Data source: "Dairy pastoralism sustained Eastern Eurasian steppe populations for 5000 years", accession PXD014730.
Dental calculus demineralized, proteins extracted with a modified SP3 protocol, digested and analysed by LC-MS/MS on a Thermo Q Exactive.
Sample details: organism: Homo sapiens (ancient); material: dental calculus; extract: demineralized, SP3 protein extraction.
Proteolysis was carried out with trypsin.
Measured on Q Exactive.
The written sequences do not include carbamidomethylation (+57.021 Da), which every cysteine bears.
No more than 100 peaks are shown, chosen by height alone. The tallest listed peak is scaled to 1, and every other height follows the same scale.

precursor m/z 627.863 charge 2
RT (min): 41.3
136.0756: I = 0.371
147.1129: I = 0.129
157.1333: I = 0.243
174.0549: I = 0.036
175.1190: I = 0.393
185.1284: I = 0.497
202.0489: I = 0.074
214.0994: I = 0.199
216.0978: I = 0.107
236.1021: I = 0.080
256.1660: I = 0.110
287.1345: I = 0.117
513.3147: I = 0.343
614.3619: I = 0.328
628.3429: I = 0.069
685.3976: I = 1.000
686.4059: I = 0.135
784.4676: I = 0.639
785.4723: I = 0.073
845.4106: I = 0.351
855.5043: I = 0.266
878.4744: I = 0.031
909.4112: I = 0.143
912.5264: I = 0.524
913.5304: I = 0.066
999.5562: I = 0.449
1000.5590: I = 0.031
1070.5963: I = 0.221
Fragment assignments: 175.1190 y(1) +R; 513.3147 y(5); 614.3619 y(6) +T; 685.3976 y(7) +A; 784.4676 y(8) +V; 855.5043 y(9) +A; 912.5264 y(10) +G; 999.5562 y(11) +S; 1070.5963 y(12) +A; 185.1284 b(2) +LA; 256.1660 b(3) +A; 157.1333 a(2); 216.0978 internal ASG; 287.1345 internal AASG; 686.4059 y(7) 13C; 785.4723 y(8) 13C; 913.5304 y(10) 13C; 1000.5590 y(11) 13C
Likeliest peptide: LAASGAVATPVAAR
Probability: 99%
Not ruled out: n/a
Mods: none
Elemental formula: C54H95N17O17
Calculated mass: 1253.7092 Da
Explained intensity: 79%
Backbone bonds with an ion: 9 of 13